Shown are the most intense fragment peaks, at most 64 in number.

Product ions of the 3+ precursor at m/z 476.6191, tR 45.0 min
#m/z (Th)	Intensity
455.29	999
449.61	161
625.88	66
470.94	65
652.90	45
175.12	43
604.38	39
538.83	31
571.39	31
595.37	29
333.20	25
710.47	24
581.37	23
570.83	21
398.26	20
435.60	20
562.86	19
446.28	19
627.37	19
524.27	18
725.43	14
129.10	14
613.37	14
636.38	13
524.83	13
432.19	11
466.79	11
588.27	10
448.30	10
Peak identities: y1 +R (175.12) | y5 (571.39) | y9++ (562.86) | y10++ +M[Oxidation] (636.38) | b4 (588.27) | b9++ (570.83) | b10++ +L (627.37) | y6-NH3 (710.47) | y10-CH4SO++ (604.38) | b4-CH4SO (524.27) | p-CH4SO+++ (455.29) | p-NH3+++ (470.94)
Assignment: RM[Oxidation]FHIRAVILR - good, 90%
PTMs: oxidation on M2
Elemental formula: C64H110N22O13S
Theoretical neutral mass: 1426.8343 Da
Intensity explained: 71%
From protein: HLA class II histocompatibility antigen, DP alpha 1 chain (HLA-DPA1, P20036)
Residues: 6-16
Neutral mass: 1426.835 Da

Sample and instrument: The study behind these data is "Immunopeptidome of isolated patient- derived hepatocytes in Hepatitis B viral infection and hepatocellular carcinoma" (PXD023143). Species of origin: Homo sapiens. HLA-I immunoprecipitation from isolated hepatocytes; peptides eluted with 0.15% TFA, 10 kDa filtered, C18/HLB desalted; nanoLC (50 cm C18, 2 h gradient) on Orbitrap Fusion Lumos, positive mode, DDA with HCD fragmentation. Digestion protocol: none (no protease). MS2 spectra: HCD, acquired on Orbitrap Fusion Lumos.